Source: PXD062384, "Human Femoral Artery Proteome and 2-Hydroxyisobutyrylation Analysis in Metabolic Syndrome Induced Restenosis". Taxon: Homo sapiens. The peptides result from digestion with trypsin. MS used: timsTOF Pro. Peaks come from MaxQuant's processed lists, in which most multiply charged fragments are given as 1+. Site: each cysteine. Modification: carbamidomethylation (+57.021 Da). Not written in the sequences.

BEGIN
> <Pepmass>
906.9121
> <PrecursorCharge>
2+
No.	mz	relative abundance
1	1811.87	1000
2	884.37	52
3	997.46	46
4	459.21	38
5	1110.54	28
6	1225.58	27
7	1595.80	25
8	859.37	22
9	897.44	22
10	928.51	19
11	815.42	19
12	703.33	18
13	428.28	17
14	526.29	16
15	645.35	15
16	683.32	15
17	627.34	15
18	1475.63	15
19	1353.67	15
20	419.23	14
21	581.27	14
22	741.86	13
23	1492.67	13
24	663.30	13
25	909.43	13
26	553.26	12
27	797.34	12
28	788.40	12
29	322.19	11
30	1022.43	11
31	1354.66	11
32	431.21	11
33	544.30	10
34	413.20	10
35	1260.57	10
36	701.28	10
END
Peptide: TTIDLTEDENQYSIGN (highly likely)
Monoisotopic mass: 1811.8061 Da
Cleavages seen: 4 of 15
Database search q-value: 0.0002
Protein's organism: Homo sapiens
Neutral mass: 1811.810 Da
Termini: one end was not made by the enzyme
Labelled peaks: 413.20 (b_4-H2O), 431.21 (b_4), 526.29 (b_5-H2O), 544.30 (b_5), 553.26 (y_5), 627.34 (b_6-H2O), 645.35 (b_6), 663.30 (y_6-H2O), 1022.43 (y_9-NH3), 1260.57 (b_11), 1492.67 (b_13-H2O)